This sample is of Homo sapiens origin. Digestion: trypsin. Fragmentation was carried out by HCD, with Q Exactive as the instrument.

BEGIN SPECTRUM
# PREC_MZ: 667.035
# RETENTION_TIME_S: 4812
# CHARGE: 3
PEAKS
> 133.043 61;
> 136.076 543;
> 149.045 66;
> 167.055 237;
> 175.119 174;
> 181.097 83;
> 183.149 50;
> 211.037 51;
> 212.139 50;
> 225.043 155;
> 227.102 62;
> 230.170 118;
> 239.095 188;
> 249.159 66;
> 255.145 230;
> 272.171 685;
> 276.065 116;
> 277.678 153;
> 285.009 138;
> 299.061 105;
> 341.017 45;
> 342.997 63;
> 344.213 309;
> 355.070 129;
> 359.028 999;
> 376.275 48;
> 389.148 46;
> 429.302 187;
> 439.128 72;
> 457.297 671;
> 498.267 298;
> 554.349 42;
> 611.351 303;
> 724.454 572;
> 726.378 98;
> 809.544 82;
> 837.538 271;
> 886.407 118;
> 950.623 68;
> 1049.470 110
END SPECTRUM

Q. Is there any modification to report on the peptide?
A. Yes: a TMT 6/10/11-plex tag on the N-terminus and carbamidomethylation on C9.

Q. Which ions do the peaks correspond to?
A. 175.119 [y1] | 272.171 [y2] | 498.267 [y4] | 611.351 [y5] | 726.378 [y6] | 886.407 [y7] | 1049.470 [y8] | 344.213 [b1] | 457.297 [b2] | 554.349 [b3] | 724.454 [b5] | 837.538 [b6] | 950.623 [b7] | 255.145 [y2-NH3] | 429.302 [a2] | 809.544 [a6] | 227.102 [PE internal] | 276.065 [C[+57.0215]D internal] | 389.148 [C[+57.0215]DL internal] | 439.128 [YC[+57.0215]D internal] | 133.043 [Imm-C(cam)] | 136.076 [Imm-Y] | 230.170 [tag ion]

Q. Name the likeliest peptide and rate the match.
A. [+229.1629]-NIPIGLLYC[+57.0215]DLPEPR, confident, 99%